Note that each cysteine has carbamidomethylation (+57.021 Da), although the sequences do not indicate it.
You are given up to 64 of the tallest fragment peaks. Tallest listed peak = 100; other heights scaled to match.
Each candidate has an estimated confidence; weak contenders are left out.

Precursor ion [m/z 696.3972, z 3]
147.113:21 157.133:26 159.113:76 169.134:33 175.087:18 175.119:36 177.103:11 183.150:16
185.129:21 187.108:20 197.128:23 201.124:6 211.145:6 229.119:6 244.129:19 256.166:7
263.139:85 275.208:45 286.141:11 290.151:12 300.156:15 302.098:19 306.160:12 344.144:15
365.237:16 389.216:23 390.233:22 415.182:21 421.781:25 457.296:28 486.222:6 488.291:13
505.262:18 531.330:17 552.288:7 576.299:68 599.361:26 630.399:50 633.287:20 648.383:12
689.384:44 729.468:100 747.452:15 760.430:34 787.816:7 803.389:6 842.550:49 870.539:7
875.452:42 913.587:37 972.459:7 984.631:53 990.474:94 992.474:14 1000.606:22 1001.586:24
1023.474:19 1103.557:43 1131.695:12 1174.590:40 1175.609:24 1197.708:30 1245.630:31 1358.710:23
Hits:
#1 KLFAAVVLAALDDAIADDKK (99%)
Molecular formula: C95H159N23O29; Theoretical neutral mass: 2086.1674 Da; Mass error: +1.1 ppm; Bond coverage: 15 of 19; Protein match: Elongation factor P (Pden_2742, A1B5N2); Organism: Paracoccus denitrificans; Precursor neutral mass: 2086.170 Da; Stretches of unproven order: K1-A5
Assignments: 147.113 y1 | 157.133 int. LA-CO | 185.129 int. LA | 187.108 y3-NH3(2+) | 201.124 int. LD-CO | 229.119 int. LD | 244.129 y4-H2O(2+) | 256.166 int. LAA | 275.208 y2 | 290.151 int. FAA | 300.156 int. ALD | 302.098 int. DDA | 344.144 int. LDD | 365.237 b7(2+) | 389.216 int. FAAV | 390.233 y3 | 415.182 int. ALDD | 421.781 b8(2+) | 457.296 b9(2+) | 505.262 y4 | 531.330 b5 | 552.288 y10(2+) | 576.299 y5 | 630.399 b6 | 689.384 y6 | 729.468 b7 | 760.430 y7 | 842.550 b8 | 875.452 y8 | 913.587 b9 | 972.459 y9-H2O | 984.631 b10 | 990.474 y9 | 1103.557 y10 | 1174.590 y11 | 1245.630 y12 | 1358.710 y13

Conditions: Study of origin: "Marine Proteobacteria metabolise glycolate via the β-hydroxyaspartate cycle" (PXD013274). The analysed material came from Paracoccus denitrificans PD1222. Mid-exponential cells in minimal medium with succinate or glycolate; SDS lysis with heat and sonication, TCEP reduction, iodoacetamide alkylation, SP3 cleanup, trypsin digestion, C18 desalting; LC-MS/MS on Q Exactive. Experimental condition: strain: PD1222; material: cells; time: mid-exponential phase; extract: SDS lysate, tryptic peptides (SP3). Digest: trypsin. The mass spectrometer was Q Exactive.